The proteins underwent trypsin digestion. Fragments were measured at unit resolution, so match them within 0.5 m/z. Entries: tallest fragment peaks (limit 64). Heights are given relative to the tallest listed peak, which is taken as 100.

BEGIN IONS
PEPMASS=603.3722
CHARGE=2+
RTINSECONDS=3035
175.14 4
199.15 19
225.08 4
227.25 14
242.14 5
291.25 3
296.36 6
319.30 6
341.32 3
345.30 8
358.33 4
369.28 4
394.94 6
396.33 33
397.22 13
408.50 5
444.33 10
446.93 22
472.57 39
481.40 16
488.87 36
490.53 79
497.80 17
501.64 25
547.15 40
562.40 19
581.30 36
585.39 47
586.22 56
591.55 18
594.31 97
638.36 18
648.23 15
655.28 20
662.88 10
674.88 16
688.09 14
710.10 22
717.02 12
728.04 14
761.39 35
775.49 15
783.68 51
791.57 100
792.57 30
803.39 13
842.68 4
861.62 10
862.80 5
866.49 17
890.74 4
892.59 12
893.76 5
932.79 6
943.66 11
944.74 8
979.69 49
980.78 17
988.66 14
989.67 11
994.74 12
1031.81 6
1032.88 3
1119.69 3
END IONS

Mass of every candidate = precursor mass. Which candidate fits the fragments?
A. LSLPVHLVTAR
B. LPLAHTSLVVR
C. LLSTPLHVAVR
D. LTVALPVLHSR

Answer: C

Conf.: near certain, 99%
Fragment ions: y_1+ (175.14) | a_2+ (199.15) | b_2+ (227.25) | y_5++ (291.25) | b_3-H2O+ (296.36) | y_3+ (345.30) | y_7++ (396.33) | y_4+ (444.33) | y_8++ (446.93) | y_9++ (490.53) | y_10++ (547.15) | y_5+ (581.30) | p-H2O++ (594.31) | y_7+ (791.57) | y_7+ 13C (792.57) | b_8+ (861.62) | b_8+ 13C (862.80) | y_8+ (892.59) | y_8+ 13C (893.76) | b_9+ (932.79) | y_9+ (979.69) | y_9+ 13C (980.78) | b_10+ (1031.81) | b_10+ 13C (1032.88)